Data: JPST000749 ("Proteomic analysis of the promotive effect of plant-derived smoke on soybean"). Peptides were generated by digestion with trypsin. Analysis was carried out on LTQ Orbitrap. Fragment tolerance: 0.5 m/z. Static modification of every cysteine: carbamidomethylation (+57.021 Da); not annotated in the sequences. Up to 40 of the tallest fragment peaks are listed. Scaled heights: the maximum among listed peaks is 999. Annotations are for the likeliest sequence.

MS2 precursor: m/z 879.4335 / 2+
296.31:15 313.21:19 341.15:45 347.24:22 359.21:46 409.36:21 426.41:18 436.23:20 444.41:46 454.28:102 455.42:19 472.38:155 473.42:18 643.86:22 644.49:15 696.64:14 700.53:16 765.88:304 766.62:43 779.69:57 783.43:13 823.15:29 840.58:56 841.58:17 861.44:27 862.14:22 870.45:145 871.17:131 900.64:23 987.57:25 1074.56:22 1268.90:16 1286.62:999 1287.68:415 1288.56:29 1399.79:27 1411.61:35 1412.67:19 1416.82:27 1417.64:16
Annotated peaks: 341.15 = b4-H2O+; 347.24 = y3+; 359.21 = b4+; 454.28 = b5-H2O+; 455.42 = b5-H2O+ 13C; 472.38 = b5+; 473.42 = b5+ 13C; 643.86 = y12++; 779.69 = y15++; 783.43 = y7+; 823.15 = y16++; 840.58 = y8+; 841.58 = y8+ 13C; 870.45 = p-H2O++; 900.64 = b9-H2O+; 987.57 = y9+; 1074.56 = y10+; 1286.62 = y12+; 1287.68 = y12+ 13C; 1399.79 = y13+; 1411.61 = b14+; 1412.67 = b14+ 13C
Call: ISGTIPDSFGSFSDSLK (high)
Monoisotopic mass: 1756.8519 Da | Precursor mass error: +0.3 ppm | Share of listed intensity explained: 74% | Cleavages seen: 9 of 16 | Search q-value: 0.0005 | Measured neutral mass: 1756.852 Da | Residues the ladder does not order: G3-T4, P6-D7, S11-D14, S15-K17